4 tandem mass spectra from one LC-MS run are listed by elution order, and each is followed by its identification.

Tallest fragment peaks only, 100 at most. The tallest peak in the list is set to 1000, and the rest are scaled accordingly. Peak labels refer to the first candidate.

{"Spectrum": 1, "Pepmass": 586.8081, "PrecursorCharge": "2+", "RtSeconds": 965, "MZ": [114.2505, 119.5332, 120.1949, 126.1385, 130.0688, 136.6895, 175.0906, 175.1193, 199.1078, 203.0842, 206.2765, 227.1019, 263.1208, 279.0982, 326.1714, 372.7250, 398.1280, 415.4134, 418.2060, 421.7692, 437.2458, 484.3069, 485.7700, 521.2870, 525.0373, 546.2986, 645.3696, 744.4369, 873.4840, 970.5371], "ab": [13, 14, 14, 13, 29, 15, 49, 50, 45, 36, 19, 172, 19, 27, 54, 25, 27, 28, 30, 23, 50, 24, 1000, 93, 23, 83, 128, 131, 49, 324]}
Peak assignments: y(1) at 175.1193 | y(3) at 418.2060 | y(4) at 546.2986 | y(5) at 645.3696 | y(6) at 744.4369 | y(6)^2 at 372.7250 | y(7) at 873.4840 | y(7)^2 at 437.2458 | y(8) at 970.5371 | y(8)^2 at 485.7700 | y(9)^2 at 521.2870 | b(2) at 203.0842 | a(2) at 175.0906 | PE-CO internal at 199.1078 | PE internal at 227.1019 | PEV internal at 326.1714
Proposed sequence: MAPEVVKNER 0.99

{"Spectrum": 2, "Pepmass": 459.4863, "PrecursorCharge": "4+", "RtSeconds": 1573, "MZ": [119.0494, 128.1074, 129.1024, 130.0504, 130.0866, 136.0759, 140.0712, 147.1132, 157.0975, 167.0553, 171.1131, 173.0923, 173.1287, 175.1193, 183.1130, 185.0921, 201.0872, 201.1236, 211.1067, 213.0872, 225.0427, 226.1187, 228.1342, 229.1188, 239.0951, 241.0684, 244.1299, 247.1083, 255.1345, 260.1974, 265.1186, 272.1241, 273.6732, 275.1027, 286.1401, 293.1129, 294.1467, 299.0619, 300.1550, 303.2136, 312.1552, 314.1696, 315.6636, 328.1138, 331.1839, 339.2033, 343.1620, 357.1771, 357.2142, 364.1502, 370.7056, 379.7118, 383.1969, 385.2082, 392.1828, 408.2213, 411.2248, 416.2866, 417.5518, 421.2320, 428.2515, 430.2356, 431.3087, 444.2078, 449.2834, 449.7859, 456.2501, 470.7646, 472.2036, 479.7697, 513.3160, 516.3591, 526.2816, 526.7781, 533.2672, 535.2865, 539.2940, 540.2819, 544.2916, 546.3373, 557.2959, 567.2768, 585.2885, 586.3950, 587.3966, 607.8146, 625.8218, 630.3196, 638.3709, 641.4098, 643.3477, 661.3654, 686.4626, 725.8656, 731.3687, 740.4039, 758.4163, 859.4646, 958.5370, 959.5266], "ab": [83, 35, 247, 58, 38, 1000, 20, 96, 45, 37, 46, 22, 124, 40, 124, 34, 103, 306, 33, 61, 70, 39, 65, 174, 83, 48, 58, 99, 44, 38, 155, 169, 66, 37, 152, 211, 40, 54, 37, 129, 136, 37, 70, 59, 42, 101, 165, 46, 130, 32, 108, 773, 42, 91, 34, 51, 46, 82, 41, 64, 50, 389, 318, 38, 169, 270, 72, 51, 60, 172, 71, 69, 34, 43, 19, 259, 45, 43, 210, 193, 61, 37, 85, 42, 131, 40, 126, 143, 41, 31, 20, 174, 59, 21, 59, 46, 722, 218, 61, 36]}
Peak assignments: y(1) at 147.1132 | y(2) at 303.2136 | y(3) at 431.3087 | y(4) at 546.3373 | y(4)^2 at 273.6732 | y(5) at 661.3654 | y(5)^2 at 331.1839 | y(6) at 758.4163 | y(6)^2 at 379.7118 | y(7) at 859.4646 | y(7)^2 at 430.2356 | y(8) at 958.5370 | y(8)^2 at 479.7697 | y(9)^2 at 544.2916 | y(10)^2 at 625.8218 | y(10)^3 at 417.5518 | y(12)^2 at 725.8656 | b(2) at 229.1188 | b(3) at 286.1401 | b(4) at 385.2082 | b(5) at 456.2501 | b(6) at 585.2885 | y(1)-H2O at 129.1024 | y(1)-NH3 at 130.0866 | y(5)-H2O at 643.3477 | y(6)-H2O at 740.4039 | y(6)-H2O^2 at 370.7056 | y(7)-H2O^2 at 421.2320 | y(8)-H2O^2 at 470.7646 | y(9)-H2O^2 at 535.2865 | b(2)-H2O at 211.1067 | b(6)-H2O at 567.2768 | a(2) at 201.1236 | a(4) at 357.2142 | a(5) at 428.2515 | a(6) at 557.2959 | GV internal at 157.0975 | VA internal at 171.1131 | AE-CO internal at 173.0923 | PD-CO internal at 185.0921 | AE internal at 201.0872 | PD internal at 213.0872 | GVA internal at 228.1342 | DK internal at 244.1299 | EY-CO internal at 265.1186 | DGV internal at 272.1241 | EY-H2O internal at 275.1027 | EY internal at 293.1129 | VAE internal at 300.1550 | PDD internal at 328.1138 | DGVA internal at 343.1620 | GVAE internal at 357.1771 | AEY internal at 364.1502 | YEV internal at 392.1828 | imm. Y at 136.0759
Proposed sequence: LDGVAEYEVTPDDKRK 0.99

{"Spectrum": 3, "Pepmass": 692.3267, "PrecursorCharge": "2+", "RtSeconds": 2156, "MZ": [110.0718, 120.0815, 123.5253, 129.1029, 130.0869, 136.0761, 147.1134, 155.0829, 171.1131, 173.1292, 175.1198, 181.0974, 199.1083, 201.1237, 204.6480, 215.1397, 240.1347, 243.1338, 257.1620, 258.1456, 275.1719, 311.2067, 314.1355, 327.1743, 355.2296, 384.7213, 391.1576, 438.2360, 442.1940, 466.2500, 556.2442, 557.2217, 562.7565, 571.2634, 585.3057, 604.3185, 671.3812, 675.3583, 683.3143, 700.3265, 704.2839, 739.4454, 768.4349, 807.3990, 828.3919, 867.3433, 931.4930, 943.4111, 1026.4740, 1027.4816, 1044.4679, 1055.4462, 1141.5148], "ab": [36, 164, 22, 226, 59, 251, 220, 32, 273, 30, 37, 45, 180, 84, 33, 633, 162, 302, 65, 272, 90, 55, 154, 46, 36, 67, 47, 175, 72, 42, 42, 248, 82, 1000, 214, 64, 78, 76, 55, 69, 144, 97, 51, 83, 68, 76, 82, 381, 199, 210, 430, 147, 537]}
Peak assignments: y(1) at 147.1134 | y(2) at 275.1719 | y(3) at 438.2360 | y(4) at 585.3057 | y(5) at 700.3265 | y(6) at 828.3919 | y(7) at 943.4111 | y(8) at 1044.4679 | y(9) at 1141.5148 | y(9)^2 at 571.2634 | b(2) at 243.1338 | y(1)-H2O at 129.1029 | y(1)-NH3 at 130.0869 | y(2)-H2O at 257.1620 | y(2)-NH3 at 258.1456 | a(2) at 215.1397 | PT-CO internal at 171.1131 | PT-H2O internal at 181.0974 | PT internal at 199.1083 | PTD internal at 314.1355 | PTDQ internal at 442.1940 | PTDQD internal at 557.2217 | imm. F at 120.0815 | imm. Y at 136.0761
Proposed sequence: LEPTDQDFYQK 0.99

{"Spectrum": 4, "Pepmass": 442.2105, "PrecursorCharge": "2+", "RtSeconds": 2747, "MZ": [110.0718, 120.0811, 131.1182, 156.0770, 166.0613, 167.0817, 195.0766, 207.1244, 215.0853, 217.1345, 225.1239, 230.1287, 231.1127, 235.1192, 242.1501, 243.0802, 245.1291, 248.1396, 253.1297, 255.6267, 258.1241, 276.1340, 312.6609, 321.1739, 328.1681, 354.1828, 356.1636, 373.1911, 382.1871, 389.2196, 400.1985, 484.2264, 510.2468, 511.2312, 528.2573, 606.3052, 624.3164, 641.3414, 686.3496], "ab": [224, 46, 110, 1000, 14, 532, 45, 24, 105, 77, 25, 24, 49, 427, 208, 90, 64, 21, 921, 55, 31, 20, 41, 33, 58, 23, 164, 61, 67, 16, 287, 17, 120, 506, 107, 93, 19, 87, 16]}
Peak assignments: y(1) at 156.0770 | y(2) at 253.1297 | y(3) at 400.1985 | y(4) at 528.2573 | y(5) at 641.3414 | y(5)^2 at 321.1739 | b(2) at 243.0802 | b(3) at 356.1636 | b(4) at 484.2264 | y(2)-H2O at 235.1192 | y(3)-H2O at 382.1871 | y(4)-H2O at 510.2468 | y(4)-NH3 at 511.2312 | y(5)-NH3 at 624.3164 | y(5)-NH3^2 at 312.6609 | a(2) at 215.0853 | a(3) at 328.1681 | FP-CO internal at 217.1345 | LQ internal at 242.1501 | FP internal at 245.1291 | QF-CO internal at 248.1396 | QF internal at 276.1340 | MLQ internal at 373.1911 | LQF internal at 389.2196 | imm. H at 110.0718 | imm. F at 120.0811
Proposed sequence: [-17.0265]-QMLQFPH 0.99

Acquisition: The biological source of the sample is Homo sapiens. Spectra were acquired by HCD fragmentation.